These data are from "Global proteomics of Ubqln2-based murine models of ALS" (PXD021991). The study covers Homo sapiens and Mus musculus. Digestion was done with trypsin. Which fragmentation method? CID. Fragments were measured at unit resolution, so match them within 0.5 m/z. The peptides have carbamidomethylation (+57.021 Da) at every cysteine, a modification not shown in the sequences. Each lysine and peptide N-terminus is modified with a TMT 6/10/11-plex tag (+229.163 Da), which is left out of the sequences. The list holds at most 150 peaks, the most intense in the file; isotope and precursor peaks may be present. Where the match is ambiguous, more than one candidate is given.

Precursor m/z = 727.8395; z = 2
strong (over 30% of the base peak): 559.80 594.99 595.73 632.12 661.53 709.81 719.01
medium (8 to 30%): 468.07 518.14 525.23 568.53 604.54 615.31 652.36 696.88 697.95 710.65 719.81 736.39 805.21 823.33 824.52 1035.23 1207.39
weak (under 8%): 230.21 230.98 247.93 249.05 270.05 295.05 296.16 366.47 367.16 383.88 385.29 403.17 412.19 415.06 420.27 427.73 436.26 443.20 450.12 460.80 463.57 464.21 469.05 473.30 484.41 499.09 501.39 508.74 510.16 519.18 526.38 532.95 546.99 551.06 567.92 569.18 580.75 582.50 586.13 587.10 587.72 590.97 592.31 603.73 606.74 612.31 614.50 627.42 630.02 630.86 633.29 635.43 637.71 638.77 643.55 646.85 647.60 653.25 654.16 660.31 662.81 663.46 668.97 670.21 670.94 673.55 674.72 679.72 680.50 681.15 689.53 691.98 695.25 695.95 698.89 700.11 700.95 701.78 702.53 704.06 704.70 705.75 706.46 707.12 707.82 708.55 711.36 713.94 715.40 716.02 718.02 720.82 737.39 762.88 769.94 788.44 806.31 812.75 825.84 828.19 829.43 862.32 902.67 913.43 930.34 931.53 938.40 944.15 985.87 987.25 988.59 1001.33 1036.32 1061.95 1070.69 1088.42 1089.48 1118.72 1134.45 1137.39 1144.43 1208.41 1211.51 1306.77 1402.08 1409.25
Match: HTGPNSPDTAND [99%]
PTMs: only the fixed ones | Precursor mass error: +0.6 ppm | Intensity explained: 35% | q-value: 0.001 | Cleavage: one end was not made by the enzyme | Residues whose order the peaks leave open: P4-N5, P7-D8
Ion assignments: 367.16 [b1], 468.07 [b2], 469.05 [b2 isotope], 518.14 [b8++ or y5-NH3], 525.23 [b3], 526.38 [b3 isotope], 559.80 [b9-H2O++], 568.53 [b9++], 604.54 [b10++ or b4-H2O], 632.12 [y6], 633.29 [y6 isotope], 652.36 [b11-H2O++], 661.53 [b11++], 736.39 [b5], 737.39 [b5 isotope], 805.21 [b6-H2O], 823.33 [b6], 824.52 [b6 isotope], 930.34 [y9], 931.53 [y9 isotope], 987.25 [y10], 1035.23 [b8], 1036.32 [b8 isotope], 1088.42 [y11], 1207.39 [b10], 1208.41 [b10 isotope]